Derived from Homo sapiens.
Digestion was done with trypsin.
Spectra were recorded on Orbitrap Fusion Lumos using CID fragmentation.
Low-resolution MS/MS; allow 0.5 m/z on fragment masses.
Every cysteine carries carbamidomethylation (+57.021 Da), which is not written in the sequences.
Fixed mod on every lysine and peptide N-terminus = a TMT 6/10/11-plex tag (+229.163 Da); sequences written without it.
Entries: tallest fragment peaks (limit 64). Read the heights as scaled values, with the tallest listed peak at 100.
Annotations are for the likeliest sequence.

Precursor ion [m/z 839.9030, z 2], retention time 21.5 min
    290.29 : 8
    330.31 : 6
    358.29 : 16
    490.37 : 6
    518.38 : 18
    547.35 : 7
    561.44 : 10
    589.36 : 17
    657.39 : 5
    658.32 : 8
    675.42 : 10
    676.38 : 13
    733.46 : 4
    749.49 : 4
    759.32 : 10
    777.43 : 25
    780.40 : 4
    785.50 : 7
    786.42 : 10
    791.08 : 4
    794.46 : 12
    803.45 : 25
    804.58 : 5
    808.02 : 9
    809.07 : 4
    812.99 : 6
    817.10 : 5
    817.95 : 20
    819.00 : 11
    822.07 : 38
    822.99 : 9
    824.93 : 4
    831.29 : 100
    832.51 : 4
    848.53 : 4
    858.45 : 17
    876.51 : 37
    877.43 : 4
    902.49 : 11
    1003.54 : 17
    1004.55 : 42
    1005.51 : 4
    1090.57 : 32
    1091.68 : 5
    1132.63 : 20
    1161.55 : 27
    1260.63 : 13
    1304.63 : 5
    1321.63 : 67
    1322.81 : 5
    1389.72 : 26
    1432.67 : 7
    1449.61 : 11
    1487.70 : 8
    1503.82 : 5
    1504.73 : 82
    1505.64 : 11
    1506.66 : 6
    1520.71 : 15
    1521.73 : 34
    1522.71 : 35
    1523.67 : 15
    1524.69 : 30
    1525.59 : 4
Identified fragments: 290.29 y2 | 547.35 y4 | 675.42 y5 | 803.45 y6 | 902.49 y7 | 1003.54 y8 | 1090.57 y9 | 1161.55 y10 | 1321.63 y11 | 358.29 b1 | 518.38 b2 | 589.36 b3 | 676.38 b4 | 777.43 b5 | 876.51 b6 | 1004.55 b7 | 1132.63 b8 | 1260.63 b9 | 1389.72 b10 | 1504.73 b11 | 657.39 y5-H2O | 785.50 y6-H2O | 786.42 y6-NH3 | 1304.63 y11-NH3 | 759.32 b5-H2O | 858.45 b6-H2O | 1487.70 b11-NH3 | 330.31 a1 | 490.37 a2 | 561.44 a3 | 749.49 a5 | 848.53 a6 | 831.29 parent-H2O^2 | 804.58 y6+i | 877.43 b6+i | 1005.51 b7+i | 1091.68 y9+i | 1322.81 y11+i | 1505.64 b11+i
Top hit: QCASTVQQQEDR [confident, 99%]
Mods: only the fixed ones; Chemical formula: C63[13C]4H112N21[15N]O26S; Monoisotopic mass: 1677.7943 Da; Precursor error: -1.7 ppm; Explained intensity: 71%; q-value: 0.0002; Protein: Nesprin-1 (SYNE1, Q8NF91); Residues: 7250-7261; Organism: Homo sapiens; Observed mass: 1677.791 Da; Order not fixed by the main ion series: none